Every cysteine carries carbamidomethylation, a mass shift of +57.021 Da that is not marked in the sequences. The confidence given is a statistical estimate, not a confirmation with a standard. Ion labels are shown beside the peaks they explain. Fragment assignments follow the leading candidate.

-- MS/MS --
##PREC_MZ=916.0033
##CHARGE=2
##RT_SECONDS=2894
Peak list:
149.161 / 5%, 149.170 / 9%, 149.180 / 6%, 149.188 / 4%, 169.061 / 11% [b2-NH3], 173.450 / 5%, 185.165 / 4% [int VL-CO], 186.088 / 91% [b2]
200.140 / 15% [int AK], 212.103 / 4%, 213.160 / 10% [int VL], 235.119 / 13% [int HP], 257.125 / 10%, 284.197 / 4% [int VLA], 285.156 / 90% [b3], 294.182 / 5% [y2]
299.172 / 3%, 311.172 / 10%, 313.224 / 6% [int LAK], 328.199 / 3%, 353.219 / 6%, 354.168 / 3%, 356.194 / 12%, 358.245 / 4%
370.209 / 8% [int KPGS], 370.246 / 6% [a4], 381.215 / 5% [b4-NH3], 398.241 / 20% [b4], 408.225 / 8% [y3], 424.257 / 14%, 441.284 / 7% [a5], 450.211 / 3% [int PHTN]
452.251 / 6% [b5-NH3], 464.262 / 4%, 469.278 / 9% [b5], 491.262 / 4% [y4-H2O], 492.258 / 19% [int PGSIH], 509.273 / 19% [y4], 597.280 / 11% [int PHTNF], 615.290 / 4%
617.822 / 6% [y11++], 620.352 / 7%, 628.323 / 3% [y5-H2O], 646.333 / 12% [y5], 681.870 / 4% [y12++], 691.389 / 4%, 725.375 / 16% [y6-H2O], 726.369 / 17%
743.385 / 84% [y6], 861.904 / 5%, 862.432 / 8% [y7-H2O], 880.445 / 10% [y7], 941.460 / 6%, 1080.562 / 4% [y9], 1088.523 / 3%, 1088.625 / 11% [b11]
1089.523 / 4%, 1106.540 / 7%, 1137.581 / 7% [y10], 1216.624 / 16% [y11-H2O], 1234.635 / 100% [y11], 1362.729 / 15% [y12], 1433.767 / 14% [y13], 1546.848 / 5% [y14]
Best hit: GQVLAKPGSIHPHTNFK
Estimated confidence: almost certain, 99%
Mods: none; Matched intensity: 81%; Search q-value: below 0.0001; Neutral mass: 1829.992 Da

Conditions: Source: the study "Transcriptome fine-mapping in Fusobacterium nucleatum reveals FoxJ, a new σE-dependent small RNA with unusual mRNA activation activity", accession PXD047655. The analysed material came from Fusobacterium nucleatum subsp. nucleatum ATCC 23726. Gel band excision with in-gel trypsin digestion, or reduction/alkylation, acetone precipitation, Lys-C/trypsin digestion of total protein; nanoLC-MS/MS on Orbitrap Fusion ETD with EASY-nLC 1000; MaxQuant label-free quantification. Recorded for this sample: strain: ATCC 23726; material: cells; genome: NZ_CP028109.1. Protease used: trypsin. The spectra come from Orbitrap Fusion, and fragmentation was by HCD.